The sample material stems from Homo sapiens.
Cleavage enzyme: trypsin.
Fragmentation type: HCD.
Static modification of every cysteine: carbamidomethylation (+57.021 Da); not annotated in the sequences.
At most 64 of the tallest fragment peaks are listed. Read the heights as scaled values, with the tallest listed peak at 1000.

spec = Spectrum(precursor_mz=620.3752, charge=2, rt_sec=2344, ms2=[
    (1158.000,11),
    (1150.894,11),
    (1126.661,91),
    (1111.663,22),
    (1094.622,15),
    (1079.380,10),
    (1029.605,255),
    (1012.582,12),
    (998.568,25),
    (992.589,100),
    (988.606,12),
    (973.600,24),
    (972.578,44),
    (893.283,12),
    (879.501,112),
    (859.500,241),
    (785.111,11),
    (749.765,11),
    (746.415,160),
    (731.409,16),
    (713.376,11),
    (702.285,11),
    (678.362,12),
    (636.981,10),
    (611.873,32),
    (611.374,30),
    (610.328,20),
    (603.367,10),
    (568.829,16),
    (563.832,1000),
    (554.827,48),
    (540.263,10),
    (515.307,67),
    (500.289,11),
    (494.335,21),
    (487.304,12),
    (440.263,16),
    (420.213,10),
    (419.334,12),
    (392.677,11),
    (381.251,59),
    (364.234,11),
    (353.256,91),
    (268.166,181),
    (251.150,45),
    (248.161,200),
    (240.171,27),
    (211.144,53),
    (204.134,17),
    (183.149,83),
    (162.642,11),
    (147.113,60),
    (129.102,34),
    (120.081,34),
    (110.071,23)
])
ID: LPGIIGRIGDTK - very strong
Modifications: none | Calculated mass: 1238.7347 Da | Share of listed intensity explained: 83% | Bond coverage: 8 of 11 | Protein match: Histamine N-methyltransferase (HNMT, P50135) | Position in protein: 40-51 | Protein's organism: Homo sapiens | Measured neutral mass: 1238.736 Da
Annotated peaks: y1-18 (129.102), y1 (147.113), a2 (183.149), b2 (211.144), a3 (240.171), y2 (248.161), b3 (268.166), a4 (353.256), b4 (381.251), y4 (420.213), b5 (494.335), y10^2 (515.307), y11-18^2 (554.827), y11^2 (563.832), prec-18^2 (611.374), prec-18^2 13C (611.873), y7 (746.415), y8 (859.500), y9 (972.578), b10 (992.589), y10-17 (1012.582), y10 (1029.605), y11 (1126.661)